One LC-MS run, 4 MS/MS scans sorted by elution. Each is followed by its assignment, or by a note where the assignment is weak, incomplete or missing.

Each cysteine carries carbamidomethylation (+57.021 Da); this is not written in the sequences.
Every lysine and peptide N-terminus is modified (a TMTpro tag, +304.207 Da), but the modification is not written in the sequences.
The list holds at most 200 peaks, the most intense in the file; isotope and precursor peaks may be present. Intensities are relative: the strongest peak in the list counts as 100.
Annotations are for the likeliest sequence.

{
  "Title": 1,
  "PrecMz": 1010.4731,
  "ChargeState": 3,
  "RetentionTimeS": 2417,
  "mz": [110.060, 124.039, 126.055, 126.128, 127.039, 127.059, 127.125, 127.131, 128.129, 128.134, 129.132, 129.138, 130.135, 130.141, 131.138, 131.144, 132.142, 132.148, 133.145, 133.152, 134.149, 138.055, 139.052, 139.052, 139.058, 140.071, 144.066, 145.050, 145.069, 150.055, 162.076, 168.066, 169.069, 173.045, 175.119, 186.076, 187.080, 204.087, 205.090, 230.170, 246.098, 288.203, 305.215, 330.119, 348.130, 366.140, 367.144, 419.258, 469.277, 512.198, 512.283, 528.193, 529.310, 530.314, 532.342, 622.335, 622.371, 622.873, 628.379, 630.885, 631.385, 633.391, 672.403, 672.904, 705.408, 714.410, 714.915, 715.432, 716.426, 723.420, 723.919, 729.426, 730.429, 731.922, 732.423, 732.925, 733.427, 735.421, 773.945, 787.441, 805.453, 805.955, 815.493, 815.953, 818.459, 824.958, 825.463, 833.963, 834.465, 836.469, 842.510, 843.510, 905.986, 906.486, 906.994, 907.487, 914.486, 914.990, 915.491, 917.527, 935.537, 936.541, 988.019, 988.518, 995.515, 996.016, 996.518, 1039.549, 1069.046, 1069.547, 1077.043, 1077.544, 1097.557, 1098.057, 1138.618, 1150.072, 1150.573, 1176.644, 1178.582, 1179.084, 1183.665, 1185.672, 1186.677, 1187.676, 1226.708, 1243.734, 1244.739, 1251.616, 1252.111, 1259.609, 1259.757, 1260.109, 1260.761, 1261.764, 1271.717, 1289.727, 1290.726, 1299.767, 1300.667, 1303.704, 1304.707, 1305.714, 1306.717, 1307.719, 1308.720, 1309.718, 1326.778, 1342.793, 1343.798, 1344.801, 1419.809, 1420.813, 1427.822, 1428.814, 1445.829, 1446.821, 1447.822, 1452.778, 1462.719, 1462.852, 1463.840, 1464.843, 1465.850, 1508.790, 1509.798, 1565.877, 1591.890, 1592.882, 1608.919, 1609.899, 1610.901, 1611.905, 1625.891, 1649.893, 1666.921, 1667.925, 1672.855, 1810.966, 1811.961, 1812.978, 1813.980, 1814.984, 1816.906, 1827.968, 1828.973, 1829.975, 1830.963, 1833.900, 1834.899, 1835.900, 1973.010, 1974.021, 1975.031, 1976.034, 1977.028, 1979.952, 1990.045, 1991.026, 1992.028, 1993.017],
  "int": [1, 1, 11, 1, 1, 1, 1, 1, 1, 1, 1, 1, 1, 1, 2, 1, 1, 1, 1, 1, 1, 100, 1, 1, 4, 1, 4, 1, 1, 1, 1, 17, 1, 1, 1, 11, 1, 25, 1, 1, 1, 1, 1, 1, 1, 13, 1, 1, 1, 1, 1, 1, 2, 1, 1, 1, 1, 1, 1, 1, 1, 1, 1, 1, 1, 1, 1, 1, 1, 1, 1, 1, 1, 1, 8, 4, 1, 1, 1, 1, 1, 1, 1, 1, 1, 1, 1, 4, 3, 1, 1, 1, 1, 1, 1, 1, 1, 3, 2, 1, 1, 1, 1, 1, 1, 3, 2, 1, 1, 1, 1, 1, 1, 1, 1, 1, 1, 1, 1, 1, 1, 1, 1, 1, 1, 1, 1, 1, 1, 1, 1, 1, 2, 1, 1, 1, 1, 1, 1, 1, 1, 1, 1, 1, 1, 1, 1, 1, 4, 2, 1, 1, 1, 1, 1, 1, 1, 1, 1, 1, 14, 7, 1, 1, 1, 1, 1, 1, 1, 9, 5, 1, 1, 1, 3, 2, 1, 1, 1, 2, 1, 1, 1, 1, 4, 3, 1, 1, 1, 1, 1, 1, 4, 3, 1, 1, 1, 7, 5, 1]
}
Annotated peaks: -
Proposed sequence: unassigned

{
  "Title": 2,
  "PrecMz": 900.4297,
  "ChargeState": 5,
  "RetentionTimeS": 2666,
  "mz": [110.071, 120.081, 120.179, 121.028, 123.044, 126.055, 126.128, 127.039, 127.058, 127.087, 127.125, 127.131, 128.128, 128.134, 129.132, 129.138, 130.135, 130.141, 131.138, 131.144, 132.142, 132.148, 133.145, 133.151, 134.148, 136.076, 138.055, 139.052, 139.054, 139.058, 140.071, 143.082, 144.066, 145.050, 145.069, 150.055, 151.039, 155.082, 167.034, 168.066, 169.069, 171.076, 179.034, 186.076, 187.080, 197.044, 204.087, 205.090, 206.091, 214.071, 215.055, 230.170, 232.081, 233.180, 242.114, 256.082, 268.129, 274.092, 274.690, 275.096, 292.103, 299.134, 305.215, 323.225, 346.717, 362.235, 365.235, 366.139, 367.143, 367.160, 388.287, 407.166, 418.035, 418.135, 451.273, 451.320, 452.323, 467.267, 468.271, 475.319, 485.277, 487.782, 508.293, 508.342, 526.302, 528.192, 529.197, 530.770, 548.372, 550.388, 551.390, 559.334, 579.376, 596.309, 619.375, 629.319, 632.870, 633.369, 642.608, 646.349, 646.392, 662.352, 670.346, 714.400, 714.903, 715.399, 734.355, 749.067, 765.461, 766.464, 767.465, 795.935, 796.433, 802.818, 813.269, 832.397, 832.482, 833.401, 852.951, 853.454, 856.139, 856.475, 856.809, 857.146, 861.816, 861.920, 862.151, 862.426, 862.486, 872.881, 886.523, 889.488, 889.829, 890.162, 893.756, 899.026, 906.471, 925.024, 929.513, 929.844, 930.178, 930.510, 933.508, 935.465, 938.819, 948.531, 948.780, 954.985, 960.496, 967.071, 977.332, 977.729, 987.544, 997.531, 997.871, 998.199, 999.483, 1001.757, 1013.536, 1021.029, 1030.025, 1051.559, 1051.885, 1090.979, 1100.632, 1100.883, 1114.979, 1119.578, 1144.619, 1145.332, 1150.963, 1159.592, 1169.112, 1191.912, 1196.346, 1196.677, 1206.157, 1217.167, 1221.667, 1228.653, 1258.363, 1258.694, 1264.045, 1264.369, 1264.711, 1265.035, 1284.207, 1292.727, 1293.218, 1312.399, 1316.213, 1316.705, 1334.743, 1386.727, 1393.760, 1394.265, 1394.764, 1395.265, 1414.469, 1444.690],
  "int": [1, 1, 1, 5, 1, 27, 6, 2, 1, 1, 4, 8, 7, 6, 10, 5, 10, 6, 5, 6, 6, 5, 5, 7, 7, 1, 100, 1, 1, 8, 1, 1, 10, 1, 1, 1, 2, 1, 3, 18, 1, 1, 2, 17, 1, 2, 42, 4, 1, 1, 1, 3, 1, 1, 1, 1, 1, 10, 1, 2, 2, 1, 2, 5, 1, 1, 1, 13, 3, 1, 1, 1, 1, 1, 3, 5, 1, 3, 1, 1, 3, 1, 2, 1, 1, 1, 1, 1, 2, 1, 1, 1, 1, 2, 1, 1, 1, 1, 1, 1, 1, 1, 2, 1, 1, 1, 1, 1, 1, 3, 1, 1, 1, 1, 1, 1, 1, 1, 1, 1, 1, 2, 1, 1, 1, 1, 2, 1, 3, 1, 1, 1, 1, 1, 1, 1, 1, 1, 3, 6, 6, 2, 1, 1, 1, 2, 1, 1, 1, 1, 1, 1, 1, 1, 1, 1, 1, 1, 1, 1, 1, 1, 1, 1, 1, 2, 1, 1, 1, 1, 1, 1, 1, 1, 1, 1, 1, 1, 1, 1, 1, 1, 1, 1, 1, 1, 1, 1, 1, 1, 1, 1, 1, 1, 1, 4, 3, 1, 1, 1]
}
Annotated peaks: -
Proposed sequence: no peptide assigned

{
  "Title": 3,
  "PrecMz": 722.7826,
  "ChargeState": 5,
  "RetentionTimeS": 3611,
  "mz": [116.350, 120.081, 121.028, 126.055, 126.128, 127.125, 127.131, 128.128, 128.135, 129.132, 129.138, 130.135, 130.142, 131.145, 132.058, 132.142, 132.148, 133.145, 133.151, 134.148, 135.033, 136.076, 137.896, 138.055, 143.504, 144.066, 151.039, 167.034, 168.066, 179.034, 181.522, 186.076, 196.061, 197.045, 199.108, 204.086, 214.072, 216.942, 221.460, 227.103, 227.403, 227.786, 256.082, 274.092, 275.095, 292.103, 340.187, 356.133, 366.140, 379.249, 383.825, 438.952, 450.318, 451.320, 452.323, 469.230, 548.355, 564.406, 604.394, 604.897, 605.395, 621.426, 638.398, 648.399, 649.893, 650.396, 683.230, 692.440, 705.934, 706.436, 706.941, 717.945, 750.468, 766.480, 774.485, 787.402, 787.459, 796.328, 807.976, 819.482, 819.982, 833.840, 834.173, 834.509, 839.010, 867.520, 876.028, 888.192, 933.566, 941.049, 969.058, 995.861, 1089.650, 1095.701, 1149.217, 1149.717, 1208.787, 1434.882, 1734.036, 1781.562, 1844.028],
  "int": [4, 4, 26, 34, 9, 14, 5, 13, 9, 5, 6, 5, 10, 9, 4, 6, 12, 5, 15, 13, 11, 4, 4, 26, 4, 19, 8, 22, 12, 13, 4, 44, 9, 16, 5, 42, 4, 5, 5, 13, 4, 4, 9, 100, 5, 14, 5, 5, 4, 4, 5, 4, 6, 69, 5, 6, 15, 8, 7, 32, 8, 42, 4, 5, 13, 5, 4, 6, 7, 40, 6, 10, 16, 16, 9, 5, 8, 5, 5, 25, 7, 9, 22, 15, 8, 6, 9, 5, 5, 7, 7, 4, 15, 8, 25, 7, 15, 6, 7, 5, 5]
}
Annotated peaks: tag reporter (126.13) | tag reporter (127.13) | tag reporter (127.13) | tag reporter (128.13) | tag reporter (128.14) | tag reporter (129.13) | tag reporter (129.14) | tag reporter (130.14) | tag reporter (130.14) | tag reporter (131.15) | tag reporter (132.14) | tag reporter (132.15) | tag reporter (133.15) | tag reporter (133.15) | tag reporter (134.15) | HexNAc fragment (138.06) | HexNAc fragment (144.07) | HexNAc-2H2O (168.07) | HexNAc-H2O (186.08) | int. PE-CO (199.11) | HexNAc (204.09) | int. PE (227.10) | NeuAc-H2O (274.09) | NeuAc-H2O 13C (275.10) | NeuAc (292.10) | int. IPE (340.19) | HexHexNAc (366.14) | y1 (451.32) | y1 13C (452.32) | int. PEIE (469.23) | b5++ (548.36) | y2 (564.41) | y3-NH3 (604.39) | b6++ (604.90) | b6++ 13C (605.40) | y3 (621.43) | b8++ (717.95) | y4 (750.47) | Y0+++ (766.48) | b9++ (774.49) | Y1+++ (834.17) | Y1+++ 13C (834.51) | b10++ (839.01) | b11++ (867.52) | y7 (1089.65) | b5 (1095.70) | Y0++ (1149.22) | Y0++ 13C (1149.72) | b6 (1208.79) | b8 (1434.88) | b11 (1734.04)
Proposed sequence: KSATVIPEIEGIK, carrying O-linked sugar of composition HexNAc2Hex2NeuAc2 (+1312.455 Da) at an undetermined site
How sure: 90%

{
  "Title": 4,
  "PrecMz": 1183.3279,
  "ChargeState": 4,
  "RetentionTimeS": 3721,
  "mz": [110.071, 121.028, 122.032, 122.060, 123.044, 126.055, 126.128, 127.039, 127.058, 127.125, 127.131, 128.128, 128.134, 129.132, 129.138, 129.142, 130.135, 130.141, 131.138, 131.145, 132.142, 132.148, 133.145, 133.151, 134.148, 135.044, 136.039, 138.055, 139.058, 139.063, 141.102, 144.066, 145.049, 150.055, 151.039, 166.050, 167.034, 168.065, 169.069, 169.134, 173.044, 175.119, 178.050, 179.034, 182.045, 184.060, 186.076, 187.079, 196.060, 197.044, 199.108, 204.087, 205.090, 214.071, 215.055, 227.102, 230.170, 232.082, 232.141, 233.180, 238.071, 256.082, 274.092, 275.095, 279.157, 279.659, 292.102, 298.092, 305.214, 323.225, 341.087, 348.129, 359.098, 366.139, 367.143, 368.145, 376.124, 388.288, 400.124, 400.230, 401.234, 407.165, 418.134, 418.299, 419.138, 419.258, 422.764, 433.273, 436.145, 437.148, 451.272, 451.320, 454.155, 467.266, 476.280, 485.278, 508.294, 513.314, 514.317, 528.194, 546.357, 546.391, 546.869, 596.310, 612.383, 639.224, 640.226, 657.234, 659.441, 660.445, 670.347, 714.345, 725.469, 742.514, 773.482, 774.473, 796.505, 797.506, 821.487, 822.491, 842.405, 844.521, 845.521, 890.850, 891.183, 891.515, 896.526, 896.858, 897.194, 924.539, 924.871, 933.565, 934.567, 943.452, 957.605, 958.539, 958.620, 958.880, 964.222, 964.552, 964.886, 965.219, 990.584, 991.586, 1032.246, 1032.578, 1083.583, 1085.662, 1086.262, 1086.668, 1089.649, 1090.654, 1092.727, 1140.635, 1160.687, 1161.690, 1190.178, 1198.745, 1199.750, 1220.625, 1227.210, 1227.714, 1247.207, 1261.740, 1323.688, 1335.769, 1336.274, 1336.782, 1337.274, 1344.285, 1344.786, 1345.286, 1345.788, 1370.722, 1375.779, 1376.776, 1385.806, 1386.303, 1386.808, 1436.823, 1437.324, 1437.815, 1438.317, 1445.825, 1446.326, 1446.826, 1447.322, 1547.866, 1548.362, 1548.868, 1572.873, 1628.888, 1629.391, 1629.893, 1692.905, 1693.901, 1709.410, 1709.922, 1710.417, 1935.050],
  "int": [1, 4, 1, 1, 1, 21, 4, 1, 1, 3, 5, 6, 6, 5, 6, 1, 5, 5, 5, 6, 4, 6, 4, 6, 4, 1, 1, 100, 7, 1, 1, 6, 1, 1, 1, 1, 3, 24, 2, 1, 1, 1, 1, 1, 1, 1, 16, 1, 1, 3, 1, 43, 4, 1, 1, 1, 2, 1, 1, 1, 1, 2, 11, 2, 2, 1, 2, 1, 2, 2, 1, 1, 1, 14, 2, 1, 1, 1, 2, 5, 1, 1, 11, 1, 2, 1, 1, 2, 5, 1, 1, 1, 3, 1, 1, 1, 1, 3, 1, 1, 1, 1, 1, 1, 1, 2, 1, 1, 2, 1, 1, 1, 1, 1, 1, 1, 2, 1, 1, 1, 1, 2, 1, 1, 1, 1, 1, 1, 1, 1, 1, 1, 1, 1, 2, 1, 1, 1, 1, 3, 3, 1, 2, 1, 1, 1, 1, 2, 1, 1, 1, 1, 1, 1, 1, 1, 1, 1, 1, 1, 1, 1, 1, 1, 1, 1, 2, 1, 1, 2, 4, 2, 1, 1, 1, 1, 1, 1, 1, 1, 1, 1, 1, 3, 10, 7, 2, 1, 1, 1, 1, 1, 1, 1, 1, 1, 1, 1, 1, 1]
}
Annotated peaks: tag reporter (126.13) | tag reporter (127.13) | tag reporter (127.13) | tag reporter (128.13) | tag reporter (128.13) | tag reporter (129.13) | tag reporter (129.14) | tag reporter (129.14) | tag reporter (130.14) | tag reporter (130.14) | tag reporter (131.14) | tag reporter (131.15) | tag reporter (132.14) | tag reporter (132.15) | tag reporter (133.15) | tag reporter (133.15) | tag reporter (134.15) | HexNAc fragment (138.06) | HexNAc fragment 13C (139.06) | HexNAc fragment (144.07) | HexNAc-2H2O (168.07) | HexNAc-2H2O 13C (169.07) | HexNAc-H2O (186.08) | HexNAc-H2O 13C (187.08) | HexNAc (204.09) | HexNAc 13C (205.09) | NeuAc-H2O (274.09) | NeuAc-H2O 13C (275.10) | NeuAc (292.10) | cleaved tag (305.21) | HexHexNAc (366.14) | HexHexNAc 13C (367.14) | HexHexNAc 13C2 (368.15) | y4 (400.23) | y4 13C (401.23) | b1 (433.27) | y5 (513.31) | y5 13C (514.32) | Hex2HexNAc (528.19) | b2 (546.36) | y6 (612.38) | b3 (659.44) | b3 13C (660.45) | y7 (725.47) | b4 (773.48) | y8 (796.51) | y8 13C (797.51) | b5 (844.52) | b5 13C (845.52) | b6 (957.61) | Y1+++ (964.22) | Y1+++ 13C (964.55) | Y1+++ 13C2 (964.89) | Y1+++ 13C3 (965.22) | y10 (990.58) | y10 13C (991.59) | b7 (1085.66) | b7 13C (1086.67) | y11 (1089.65) | y11 13C (1090.65) | b8 (1198.75) | b8 13C (1199.75) | Y0++ (1344.29) | Y0++ 13C (1344.79) | Y0++ 13C2 (1345.29) | Y0++ 13C3 (1345.79) | Y1++ (1445.83) | Y1++ 13C (1446.33) | Y1++ 13C2 (1446.83) | Y1++ 13C3 (1447.32)
Proposed sequence: QLINALQIN[Glycan:HexNAc4Hex4NeuAc2]NTAVGHALVLPAGR
How sure: 90%

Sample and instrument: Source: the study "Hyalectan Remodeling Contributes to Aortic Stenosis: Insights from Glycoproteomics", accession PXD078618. Organism: Homo sapiens. Glycoproteomic profiling of human aortic valve leaflets to study extracellular matrix and proteoglycan (hyalectan) remodeling in calcific aortic valve disease. Control valves from transplant donors were compared with noncalcified and calcified regions of diseased valves, multiplexed by TMTpro labelling with a pooled reference channel. Guanidine HCl extracts of valve leaflets; reduction, alkylation, trypsin/LysC digestion, C18 cleanup, TMTpro 16plex labelling, HILIC-Z glycopeptide enrichment into 16 fractions; nanoLC C18 on Orbitrap Ascend with HCD-alt-EThcD. Proteolytic enzyme: trypsin. Data were collected with HCD fragmentation on Orbitrap Ascend.